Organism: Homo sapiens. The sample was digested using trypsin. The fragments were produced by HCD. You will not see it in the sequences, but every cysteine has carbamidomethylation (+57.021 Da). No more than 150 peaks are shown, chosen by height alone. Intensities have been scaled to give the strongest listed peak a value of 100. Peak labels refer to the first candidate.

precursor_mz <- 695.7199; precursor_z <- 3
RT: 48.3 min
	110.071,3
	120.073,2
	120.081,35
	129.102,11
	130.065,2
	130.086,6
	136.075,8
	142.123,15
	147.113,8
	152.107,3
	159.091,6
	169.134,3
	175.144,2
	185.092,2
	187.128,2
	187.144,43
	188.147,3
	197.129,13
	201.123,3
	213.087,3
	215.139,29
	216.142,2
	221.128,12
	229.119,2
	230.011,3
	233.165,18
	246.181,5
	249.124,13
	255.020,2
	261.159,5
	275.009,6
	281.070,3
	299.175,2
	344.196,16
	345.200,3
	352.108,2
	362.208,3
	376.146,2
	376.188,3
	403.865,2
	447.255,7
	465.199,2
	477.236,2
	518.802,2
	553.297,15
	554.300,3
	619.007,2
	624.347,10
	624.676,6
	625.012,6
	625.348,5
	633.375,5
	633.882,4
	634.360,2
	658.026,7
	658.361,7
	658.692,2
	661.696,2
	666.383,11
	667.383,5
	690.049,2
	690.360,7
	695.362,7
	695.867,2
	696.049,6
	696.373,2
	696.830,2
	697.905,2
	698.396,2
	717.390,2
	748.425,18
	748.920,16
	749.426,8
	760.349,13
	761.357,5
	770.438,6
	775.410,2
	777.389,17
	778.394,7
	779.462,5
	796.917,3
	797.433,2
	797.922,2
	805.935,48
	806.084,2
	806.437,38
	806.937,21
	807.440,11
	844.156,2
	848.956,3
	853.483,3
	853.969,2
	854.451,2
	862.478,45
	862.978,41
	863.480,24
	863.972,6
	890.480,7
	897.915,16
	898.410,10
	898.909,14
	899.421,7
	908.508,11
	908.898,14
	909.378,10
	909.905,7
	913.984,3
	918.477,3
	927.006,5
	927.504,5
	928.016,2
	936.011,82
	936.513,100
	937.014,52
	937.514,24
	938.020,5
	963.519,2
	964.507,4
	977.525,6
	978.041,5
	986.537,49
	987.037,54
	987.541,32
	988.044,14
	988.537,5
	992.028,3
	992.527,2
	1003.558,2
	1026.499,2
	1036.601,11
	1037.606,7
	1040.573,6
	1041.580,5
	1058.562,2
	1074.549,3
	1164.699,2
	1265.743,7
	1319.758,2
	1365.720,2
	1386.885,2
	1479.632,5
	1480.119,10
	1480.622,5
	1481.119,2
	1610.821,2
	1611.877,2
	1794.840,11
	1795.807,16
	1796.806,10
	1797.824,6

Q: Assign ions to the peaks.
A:
F immonium: 120.081
y1-H2O: 129.102
y1-NH3: 130.086
Y immonium: 136.075
y1: 147.113
a2: 187.144
a2 M+1: 188.147
b2-H2O: 197.129
int ID-CO: 201.123
b2: 215.139
b2 M+1: 216.142
int TF-CO: 221.128
int ID: 229.119
int FI-CO: 233.165
y2: 246.181
int TF: 249.124
int FI: 261.159
b3-H2O: 344.196
b3-H2O M+1: 345.200
b3: 362.208
int FID: 376.188
int TFID: 477.236
y9 2+: 518.802
y5: 553.297
y5 M+1: 554.300
y16 3+: 624.347
y16 3+ M+1: 624.676
y16 3+ M+2: 625.012
y16 3+ M+3: 625.348
y11 2+: 633.375
y11 2+ M+1: 633.882
y17 3+: 658.026
y17 3+ M+1: 658.361
y17 3+ M+2: 658.692
y6: 666.383
y6 M+1: 667.383
p-NH3 3+: 690.049
y12 2+: 697.905
y13 2+: 748.425
y13 2+ M+1: 748.920
y13 2+ M+2: 749.426
y7: 779.462
y14 2+: 805.935
y14 2+ M+1: 806.437
y14 2+ M+2: 806.937
y14 2+ M+3: 807.440
y15-H2O 2+: 853.483
y15-NH3 2+: 853.969
y15 2+: 862.478
y15 2+ M+1: 862.978
y15 2+ M+2: 863.480
y8: 908.508
y16-H2O 2+: 927.006
y16-H2O 2+ M+1: 927.504
y16 2+: 936.011
y16 2+ M+1: 936.513
y16 2+ M+2: 937.014
y16 2+ M+3: 937.514
y17-H2O 2+: 977.525
y17 2+: 986.537
y17 2+ M+1: 987.037
y17 2+ M+2: 987.541
y17 2+ M+3: 988.044
y9: 1036.601
y9 M+1: 1037.606
y10: 1164.699
y11: 1265.743

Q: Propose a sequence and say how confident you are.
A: ITFIDTETKKELLGSYVK (confidence 99%)